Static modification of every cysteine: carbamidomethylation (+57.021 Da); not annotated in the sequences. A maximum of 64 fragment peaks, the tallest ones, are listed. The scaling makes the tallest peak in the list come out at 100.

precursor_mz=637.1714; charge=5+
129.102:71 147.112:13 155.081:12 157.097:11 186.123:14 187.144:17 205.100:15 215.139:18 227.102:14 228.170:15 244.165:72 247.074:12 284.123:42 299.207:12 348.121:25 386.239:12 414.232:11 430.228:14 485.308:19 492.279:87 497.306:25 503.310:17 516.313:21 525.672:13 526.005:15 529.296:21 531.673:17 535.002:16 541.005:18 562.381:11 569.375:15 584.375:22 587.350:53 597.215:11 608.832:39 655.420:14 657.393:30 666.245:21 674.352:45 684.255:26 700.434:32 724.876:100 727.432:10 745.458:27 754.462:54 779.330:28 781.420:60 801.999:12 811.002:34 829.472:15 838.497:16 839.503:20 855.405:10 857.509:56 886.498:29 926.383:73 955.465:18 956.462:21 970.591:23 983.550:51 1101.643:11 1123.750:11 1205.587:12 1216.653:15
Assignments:
147.112  y1
244.165  y2
430.228  y4
529.296  y5
657.393  y6
857.509  y8
970.591  y9
1216.653  y11
608.832  y11 2+
674.352  y12 2+
724.876  y13 2+
781.420  y14 2+
299.207  b3
386.239  b4
485.308  b5
584.375  b6
1123.750  b11
562.381  b11 2+
754.462  b15 2+
503.310  b15 3+
811.002  b16 2+
541.005  b16 3+
129.102  y1-H2O
839.503  y8-H2O
745.458  b15-H2O 2+
801.999  b16-H2O 2+
157.097  internal VG
186.123  internal GK
187.144  internal TI-CO
215.139  internal TI
227.102  internal PE
228.170  internal KV
247.074  internal MD
284.123  internal PEG
348.121  internal TMD
414.232  internal KVGE
First choice: LGKSVVAKVKIPEGTILTMDMLTVKVGEPK
Reliability: very strong
Close rivals: none
Modified residues: none
Formula: C143H253N35O41S2
Calculated monoisotopic mass: 3180.8230 Da
Share of listed intensity explained: 59%
Backbone bonds with an ion: 17 of 29
Protein match: N-acetylneuraminate-9-phosphate synthase (NANS, Q9NR45)
Observed mass: 3180.821 Da
Order not fixed by the main ion series: L1-K3, A7-I11, P12-T15, D20-M21, T23-V24, G27-E28

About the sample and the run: Organism: Homo sapiens. The protease here was trypsin. For these spectra the fragmentation method was HCD.